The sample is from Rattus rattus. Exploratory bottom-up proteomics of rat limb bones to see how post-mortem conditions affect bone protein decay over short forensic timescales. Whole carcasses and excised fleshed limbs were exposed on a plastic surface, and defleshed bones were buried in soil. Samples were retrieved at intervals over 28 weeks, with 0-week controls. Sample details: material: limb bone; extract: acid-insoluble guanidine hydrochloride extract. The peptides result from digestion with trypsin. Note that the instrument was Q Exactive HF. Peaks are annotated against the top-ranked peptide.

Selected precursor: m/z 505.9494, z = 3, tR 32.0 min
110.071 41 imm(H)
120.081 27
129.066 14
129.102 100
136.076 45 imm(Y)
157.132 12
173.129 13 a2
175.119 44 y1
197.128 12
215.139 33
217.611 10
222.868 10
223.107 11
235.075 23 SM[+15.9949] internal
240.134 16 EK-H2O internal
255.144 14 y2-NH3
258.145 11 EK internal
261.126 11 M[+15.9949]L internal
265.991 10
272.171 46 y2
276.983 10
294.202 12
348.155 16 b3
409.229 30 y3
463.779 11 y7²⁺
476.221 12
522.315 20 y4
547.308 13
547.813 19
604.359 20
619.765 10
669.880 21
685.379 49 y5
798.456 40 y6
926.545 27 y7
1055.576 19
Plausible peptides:
1. ISM[+15.9949]LEKIYIHPR (99%)
PTMs: oxidation on M3; Mass error: -1.0 ppm; Bonds covered: 8 of 11; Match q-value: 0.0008; Precursor neutral mass: 1514.826 Da